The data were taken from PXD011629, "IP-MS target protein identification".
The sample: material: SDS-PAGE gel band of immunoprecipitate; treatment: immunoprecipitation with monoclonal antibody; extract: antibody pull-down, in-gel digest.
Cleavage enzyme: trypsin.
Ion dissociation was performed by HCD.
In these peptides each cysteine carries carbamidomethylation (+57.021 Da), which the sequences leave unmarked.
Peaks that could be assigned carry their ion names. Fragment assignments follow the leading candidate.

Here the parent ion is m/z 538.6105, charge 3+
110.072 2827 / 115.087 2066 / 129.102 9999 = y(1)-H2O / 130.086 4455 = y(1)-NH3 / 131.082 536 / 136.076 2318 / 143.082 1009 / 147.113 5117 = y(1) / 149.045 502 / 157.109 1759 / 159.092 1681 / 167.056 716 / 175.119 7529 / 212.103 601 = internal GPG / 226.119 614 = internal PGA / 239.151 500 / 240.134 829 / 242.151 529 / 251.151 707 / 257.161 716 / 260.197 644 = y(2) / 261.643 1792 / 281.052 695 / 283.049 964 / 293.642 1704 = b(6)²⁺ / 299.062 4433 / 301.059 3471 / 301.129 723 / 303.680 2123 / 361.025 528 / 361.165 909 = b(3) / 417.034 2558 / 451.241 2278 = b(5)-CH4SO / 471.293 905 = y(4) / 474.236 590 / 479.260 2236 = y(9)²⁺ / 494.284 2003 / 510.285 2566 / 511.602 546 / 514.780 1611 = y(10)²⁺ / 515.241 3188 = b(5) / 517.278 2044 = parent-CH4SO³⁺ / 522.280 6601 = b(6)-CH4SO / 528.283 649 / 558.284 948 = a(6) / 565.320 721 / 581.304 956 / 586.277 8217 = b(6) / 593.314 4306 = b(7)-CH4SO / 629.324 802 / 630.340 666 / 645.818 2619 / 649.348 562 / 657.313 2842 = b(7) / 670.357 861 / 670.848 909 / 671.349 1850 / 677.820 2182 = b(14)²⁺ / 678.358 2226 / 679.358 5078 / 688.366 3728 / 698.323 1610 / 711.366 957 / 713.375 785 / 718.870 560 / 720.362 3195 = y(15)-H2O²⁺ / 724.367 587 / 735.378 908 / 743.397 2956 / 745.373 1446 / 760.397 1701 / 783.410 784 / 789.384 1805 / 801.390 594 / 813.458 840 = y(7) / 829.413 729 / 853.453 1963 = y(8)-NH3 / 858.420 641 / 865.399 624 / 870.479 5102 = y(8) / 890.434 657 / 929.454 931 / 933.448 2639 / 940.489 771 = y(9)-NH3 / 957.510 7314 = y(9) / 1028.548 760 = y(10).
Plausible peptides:
1) RM(+15.99)GPGAASGGERPNLK (confidence 0.99)
Modified residues: oxidation on M2
Molecular formula: C65H112N24O22S
Monoisotopic mass: 1612.8104 Da
Mass error: -0.4 ppm
Explained intensity: 48%
Bond coverage: 9 of 15